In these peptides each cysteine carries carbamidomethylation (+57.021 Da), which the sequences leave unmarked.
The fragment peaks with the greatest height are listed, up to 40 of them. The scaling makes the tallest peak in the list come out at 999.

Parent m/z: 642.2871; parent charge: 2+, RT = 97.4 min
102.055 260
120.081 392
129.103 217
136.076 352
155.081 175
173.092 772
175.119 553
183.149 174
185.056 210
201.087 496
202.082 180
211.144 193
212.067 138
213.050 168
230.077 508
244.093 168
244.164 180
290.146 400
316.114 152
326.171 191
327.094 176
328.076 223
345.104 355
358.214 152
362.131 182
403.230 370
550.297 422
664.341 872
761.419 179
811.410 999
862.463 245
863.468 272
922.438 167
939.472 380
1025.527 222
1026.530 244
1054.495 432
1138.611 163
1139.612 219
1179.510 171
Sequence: DNDQFNFLDR, probability 99%
Mods: none; Calculated mass: 1282.5578 Da; Intensity explained: 56%; Backbone bonds with an ion: 8 of 9; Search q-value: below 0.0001; Neutral mass: 1282.560 Da; Order not fixed by the main ion series: D1-N2
Annotation:
102.055 260 unassigned
120.081 392 imm F
129.103 217 unassigned
136.076 352 unassigned
155.081 175 unassigned
173.092 772 unassigned
175.119 553 y1
183.149 174 unassigned
185.056 210 unassigned
201.087 496 unassigned
202.082 180 a2
211.144 193 unassigned
212.067 138 b2-H2O
213.050 168 b2-NH3
230.077 508 b2
244.093 168 internal DQ
244.164 180 unassigned
290.146 400 y2
316.114 152 unassigned
326.171 191 unassigned
327.094 176 b3-H2O
328.076 223 b3-NH3
345.104 355 b3
358.214 152 unassigned
362.131 182 unassigned
403.230 370 y3
550.297 422 y4
664.341 872 y5
761.419 179 unassigned
811.410 999 y6
862.463 245 unassigned
863.468 272 unassigned
922.438 167 y7-NH3
939.472 380 y7
1025.527 222 unassigned
1026.530 244 unassigned
1054.495 432 y8
1138.611 163 unassigned
1139.612 219 unassigned
1179.510 171 unassigned
Probably mixed in: AEDPLFILYTSGSTGKPK/3 at m/z 642.01, with b2 201.087, y2 244.164, b3 316.114, y8 761.419, y9 862.463, y10 1025.527, y11 1138.611

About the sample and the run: Digestion protease: trypsin. Instrument: Orbitrap Exploris 480 (fragmentation by HCD).